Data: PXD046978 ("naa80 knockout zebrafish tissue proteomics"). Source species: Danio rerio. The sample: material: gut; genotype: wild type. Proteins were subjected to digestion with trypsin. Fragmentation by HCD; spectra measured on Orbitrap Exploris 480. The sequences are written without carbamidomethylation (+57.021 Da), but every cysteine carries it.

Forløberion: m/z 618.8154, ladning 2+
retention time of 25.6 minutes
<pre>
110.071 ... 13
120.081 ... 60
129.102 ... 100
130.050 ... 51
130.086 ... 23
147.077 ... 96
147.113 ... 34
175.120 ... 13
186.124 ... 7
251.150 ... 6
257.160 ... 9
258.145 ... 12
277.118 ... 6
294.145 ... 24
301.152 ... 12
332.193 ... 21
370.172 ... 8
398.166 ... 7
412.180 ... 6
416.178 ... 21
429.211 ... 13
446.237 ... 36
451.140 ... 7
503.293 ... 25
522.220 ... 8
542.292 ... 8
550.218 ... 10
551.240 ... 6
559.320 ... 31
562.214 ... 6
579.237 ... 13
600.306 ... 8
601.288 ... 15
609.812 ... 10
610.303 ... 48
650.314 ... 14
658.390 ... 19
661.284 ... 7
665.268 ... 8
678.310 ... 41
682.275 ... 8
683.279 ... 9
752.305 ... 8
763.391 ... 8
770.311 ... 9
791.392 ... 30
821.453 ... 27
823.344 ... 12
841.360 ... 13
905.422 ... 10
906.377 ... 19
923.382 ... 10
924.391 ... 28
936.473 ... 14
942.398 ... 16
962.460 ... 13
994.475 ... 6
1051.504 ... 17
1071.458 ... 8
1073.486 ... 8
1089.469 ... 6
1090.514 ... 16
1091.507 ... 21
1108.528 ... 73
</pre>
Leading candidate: KGDDYVINGQK
Reliability: 0.99
Next best: none in contention
Mods: none; Explained intensity: 57%; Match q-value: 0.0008; Source protein: Medium-chain specific acyl-CoA dehydrogenase, mitochondrial (acadm, A2CG95); Location: 184-194; Protein's organism: Danio rerio; Measured neutral mass: 1235.616 Da; Order not fixed by the main ion series: none
Ions assigned: 129.102 (y_1-H2O), 1108.528 (y_10), 610.303 (precursor-NH3++), 678.310 (b_6), 446.237 (y_4), 147.113 (y_1), 559.320 (y_5), 791.392 (b_7), 821.453 (y_7), 130.086 (y_1-NH3), 416.178 (b_4), 1091.507 (y_10-NH3), 332.193 (y_3), 658.390 (y_6), 1051.504 (y_9), 1090.514 (b_10), 936.473 (y_8), 650.314 (a_6), 429.211 (y_4-NH3), 962.460 (b_9), 579.237 (b_5), 301.152 (b_3), 258.145 (y_2-NH3), 609.812 (precursor-H2O++), 257.160 (y_2-H2O), 542.292 (y_5-NH3), 1073.486 (b_10-NH3), 398.166 (b_4-H2O), 186.124 (b_2), 661.284 (b_6-NH3), 562.214 (b_5-NH3)